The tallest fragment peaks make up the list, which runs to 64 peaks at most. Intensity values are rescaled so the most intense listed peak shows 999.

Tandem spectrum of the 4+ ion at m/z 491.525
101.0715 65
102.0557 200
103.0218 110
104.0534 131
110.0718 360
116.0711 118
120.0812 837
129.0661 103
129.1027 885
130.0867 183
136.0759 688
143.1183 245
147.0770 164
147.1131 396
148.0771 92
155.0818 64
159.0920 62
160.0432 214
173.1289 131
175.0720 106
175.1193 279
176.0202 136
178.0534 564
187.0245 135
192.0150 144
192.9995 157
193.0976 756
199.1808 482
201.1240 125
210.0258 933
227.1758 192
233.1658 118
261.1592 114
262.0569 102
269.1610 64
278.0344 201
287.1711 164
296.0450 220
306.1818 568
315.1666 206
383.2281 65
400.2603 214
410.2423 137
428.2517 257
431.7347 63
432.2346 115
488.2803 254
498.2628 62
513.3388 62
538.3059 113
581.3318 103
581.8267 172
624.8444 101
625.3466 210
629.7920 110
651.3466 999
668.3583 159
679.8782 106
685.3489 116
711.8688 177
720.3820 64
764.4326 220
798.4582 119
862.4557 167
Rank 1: ILGSGISSSSVLHGM(ox)VFKK
Confidence: secure
Alternative assignments: -
Formula: C87H147N23O26S
Calculated monoisotopic mass: 1962.0608 Da
Intensity explained: 42%
Cleavages seen: 9 of 18
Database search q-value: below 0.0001
From protein: T-complex protein 1 subunit theta (CCT8, P50990)
Location: 207-225
Organism: Homo sapiens
Neutral mass: 1962.071 Da
Fragment matches: {"y_1": 147.11, "y_7": 862.46, "y_7^2": 431.73, "y_8^2": 488.28, "y_10^2": 581.33, "y_11^2": 624.84, "y_12^2": 668.36, "y_13^2": 711.87, "b_2": 227.18, "b_5": 428.25, "y_1-H2O": 129.10, "y_1-NH3": 130.09, "y_5-NH3": 651.35, "y_7-CH4SO": 798.46, "y_13-CH4SO^2": 679.88, "b_5-H2O": 410.24, "a_2": 199.18, "LGSG internal": 315.17, "immonium M": 104.05, "immonium H": 110.07, "immonium F": 120.08}

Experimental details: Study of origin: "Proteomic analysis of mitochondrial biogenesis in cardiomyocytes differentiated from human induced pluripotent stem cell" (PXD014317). Species in the dataset: Homo sapiens and Mus musculus. Experimental condition: material: iPSC-derived cardiomyocytes; time: day 39 of differentiation; extract: mitochondria-enriched protein extract. The proteins were cleaved with trypsin. Instrument | Q Exactive.